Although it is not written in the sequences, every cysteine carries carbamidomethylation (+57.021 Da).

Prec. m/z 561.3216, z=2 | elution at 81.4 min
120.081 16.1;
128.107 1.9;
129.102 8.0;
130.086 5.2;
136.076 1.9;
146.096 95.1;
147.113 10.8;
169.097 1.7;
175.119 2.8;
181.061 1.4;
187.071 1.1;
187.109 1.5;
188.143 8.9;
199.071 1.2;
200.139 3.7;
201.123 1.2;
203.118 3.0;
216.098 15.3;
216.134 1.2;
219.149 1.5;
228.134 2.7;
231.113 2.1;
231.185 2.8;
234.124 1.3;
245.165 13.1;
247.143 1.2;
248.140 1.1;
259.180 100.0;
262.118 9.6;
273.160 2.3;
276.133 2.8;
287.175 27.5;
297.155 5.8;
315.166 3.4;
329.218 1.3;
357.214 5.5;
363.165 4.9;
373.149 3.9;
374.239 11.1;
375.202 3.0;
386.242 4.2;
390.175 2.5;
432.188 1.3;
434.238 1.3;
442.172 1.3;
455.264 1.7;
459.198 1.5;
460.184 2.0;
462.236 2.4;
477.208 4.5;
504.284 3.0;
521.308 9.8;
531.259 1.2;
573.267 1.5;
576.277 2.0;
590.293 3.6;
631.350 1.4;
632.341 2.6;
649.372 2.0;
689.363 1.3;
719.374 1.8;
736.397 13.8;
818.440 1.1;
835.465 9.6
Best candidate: (+26)-LFVSQFNLK
Match probability: 90%
Calculated monoisotopic mass: 1120.6281 Da; Mass error: +0.5 ppm; Explained intensity: 65%; Source protein: Lipoprotein (TDE_0186, Q73RA5); Protein positions: 262-270
Peak annotations:
147.11 y1 +K
374.24 y3 +NL
521.31 y4 +F
649.37 y5 +Q
736.40 y6 +S
835.47 y7 +V
287.18 b2 +(+26)-LF
386.24 b3 +V
129.10 y1-H2O
130.09 y1-NH3
357.21 y3-NH3
504.28 y4-NH3
632.34 y5-NH3
719.37 y6-NH3
818.44 y7-NH3
455.26 b4-H2O
259.18 a2
169.10 internal VS-H2O
187.11 internal VS
200.14 internal NL-CO
216.10 internal SQ
219.15 internal FV-CO
228.13 internal NL
234.12 internal FN-CO
247.14 internal FV
248.14 internal QF-CO
262.12 internal FN
276.13 internal QF
297.16 internal VSQ-H2O
315.17 internal VSQ
363.17 internal SQF
375.20 internal FNL
390.18 internal QFN
462.24 internal FVSQ
477.21 internal SQFN
120.08 imm F

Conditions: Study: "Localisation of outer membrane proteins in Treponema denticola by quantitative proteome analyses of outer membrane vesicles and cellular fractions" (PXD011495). Sample from Treponema denticola ATCC 35405. Conditions of this sample: strain: ATCC 35405. Proteins were proteolysed with trypsin. Instrument used: Q Exactive.